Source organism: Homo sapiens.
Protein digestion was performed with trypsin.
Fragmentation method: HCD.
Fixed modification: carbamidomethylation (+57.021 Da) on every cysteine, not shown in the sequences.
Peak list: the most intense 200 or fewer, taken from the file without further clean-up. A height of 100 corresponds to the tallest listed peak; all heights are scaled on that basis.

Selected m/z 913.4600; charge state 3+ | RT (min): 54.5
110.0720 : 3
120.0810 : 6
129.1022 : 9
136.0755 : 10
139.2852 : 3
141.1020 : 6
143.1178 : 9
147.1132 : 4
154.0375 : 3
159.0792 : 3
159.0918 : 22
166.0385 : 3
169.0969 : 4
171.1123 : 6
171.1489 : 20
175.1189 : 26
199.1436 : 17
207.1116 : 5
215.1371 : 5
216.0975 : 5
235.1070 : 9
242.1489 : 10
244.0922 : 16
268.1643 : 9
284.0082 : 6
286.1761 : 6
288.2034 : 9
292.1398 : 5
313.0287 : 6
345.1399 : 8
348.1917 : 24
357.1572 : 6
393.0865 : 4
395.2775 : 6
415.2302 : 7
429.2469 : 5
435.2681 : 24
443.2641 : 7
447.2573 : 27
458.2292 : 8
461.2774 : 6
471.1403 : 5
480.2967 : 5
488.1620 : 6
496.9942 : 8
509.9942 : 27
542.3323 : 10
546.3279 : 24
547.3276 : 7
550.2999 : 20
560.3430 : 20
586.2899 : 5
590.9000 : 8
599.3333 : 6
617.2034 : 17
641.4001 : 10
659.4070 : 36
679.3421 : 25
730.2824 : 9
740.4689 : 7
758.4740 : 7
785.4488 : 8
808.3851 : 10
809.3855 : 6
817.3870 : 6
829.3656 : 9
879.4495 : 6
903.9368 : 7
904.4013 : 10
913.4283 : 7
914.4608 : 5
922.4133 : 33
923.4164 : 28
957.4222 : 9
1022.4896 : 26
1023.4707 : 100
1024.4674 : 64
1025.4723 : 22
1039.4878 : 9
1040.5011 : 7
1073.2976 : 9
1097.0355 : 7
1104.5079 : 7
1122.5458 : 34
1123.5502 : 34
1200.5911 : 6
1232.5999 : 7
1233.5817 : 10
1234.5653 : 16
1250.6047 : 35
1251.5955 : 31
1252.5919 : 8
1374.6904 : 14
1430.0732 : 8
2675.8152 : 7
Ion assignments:
mz,ion
120.0810,imm(F)
171.1489,a2+
175.1189,y1+
199.1436,b2+
207.1116,internal SF-CO
216.0975,internal TN
235.1070,internal SF
242.1489,internal IQ
244.0922,internal EN
268.1643,b3-H2O+
286.1761,b3+
288.2034,y2+
345.1399,internal TNE
348.1917,internal SFL
415.2302,b4-H2O+
435.2681,y3+
447.2573,internal VSFL
461.2774,internal SFLL
488.1620,internal DENE
546.3279,b5+
547.3276,b5+ 13C
550.2999,y4+
641.4001,b6-H2O+
659.4070,b6+
679.3421,y5+
740.4689,b7-H2O+
758.4740,b7+
808.3851,y6+
809.3855,y6+ 13C
904.4013,y7-H2O+
922.4133,y7+
923.4164,y7+ 13C
1023.4707,y8+
1024.4674,y8+ 13C
1025.4723,y8+ 13C2
1122.5458,y9+
1123.5502,y9+ 13C
1232.5999,y10-H2O+
1233.5817,y10-NH3+
1250.6047,y10+
1374.6904,b12+
Top candidate: VVSFLLVDENEEIQVTNEEDFIR picked at isotope +1 (90%)
PTMs: none; Elemental formula: C121H189N29O43; Monoisotopic mass: 2736.3494 Da; Matched intensity: 63%; Bond coverage: 16 of 22; Protein match: Zinc finger FYVE domain-containing protein 1 (ZFYVE1, Q9HBF4); Location: 148-170; Protein's organism: Homo sapiens; Stretches of unproven order: F4-L5, D8-E12